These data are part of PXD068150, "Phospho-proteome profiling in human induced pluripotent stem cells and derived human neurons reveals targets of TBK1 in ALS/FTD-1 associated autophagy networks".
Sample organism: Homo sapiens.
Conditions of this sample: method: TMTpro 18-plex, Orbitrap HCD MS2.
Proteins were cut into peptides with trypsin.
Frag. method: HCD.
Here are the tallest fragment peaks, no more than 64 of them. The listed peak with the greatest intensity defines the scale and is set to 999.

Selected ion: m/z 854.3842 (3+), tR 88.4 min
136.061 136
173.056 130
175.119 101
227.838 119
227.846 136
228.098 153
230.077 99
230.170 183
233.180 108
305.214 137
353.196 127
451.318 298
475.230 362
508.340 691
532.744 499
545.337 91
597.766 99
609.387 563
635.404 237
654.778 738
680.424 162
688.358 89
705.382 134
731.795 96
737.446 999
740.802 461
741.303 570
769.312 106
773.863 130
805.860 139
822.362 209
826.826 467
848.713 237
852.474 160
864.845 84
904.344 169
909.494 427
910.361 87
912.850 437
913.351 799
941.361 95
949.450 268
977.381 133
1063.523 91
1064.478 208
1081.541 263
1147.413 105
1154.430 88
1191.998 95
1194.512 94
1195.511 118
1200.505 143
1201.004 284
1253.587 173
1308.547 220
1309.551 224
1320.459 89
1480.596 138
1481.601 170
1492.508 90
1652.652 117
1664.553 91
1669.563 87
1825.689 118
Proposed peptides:
1. [+304.2071]-ERDEDDEDGDGDGDGATGK[+304.2071] [secure]
Chemical formula: C88[13C]14H159N25[15N]4O47
Monoisotopic mass: 2560.1294 Da
Precursor mass error: +0.5 ppm
Share of listed intensity explained: 76%
Backbone bonds with an ion: 13 of 18
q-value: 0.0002
Protein match: Methionine aminopeptidase 2 (METAP2, P50579)
Location: 80-98
Organism: Homo sapiens
Precursor neutral mass: 2560.131 Da
Residues whose order the peaks leave open: E1-D3, E4-D5, E7-D8, G9-D10
Matched peaks:
173.06 DG internal
230.08 GDG internal
305.21 tag ion
353.20 b3++
451.32 y1+
475.23 b5++
508.34 y2+
532.74 b6++
609.39 y3+
654.78 b8++
680.42 y4+
688.36 b3-NH3+
705.38 b3+
731.80 b10-H2O++
737.45 y5+
740.80 b10++
741.30 b10++ M+1
769.31 b11++
826.83 b12++
848.71 parent-NH3+++
852.47 y6+
904.34 b14-NH3++
909.49 y7+
912.85 b14++
913.35 b14++ M+1
941.36 b15++
949.45 b5+
977.38 y17-H2O++
1063.52 y9-H2O+
1064.48 b6+
1081.54 y9+
1253.59 y11+
1308.55 b8+
1309.55 b8+ M+1
1480.60 b10+
1481.60 b10+ M+1
1652.65 b12+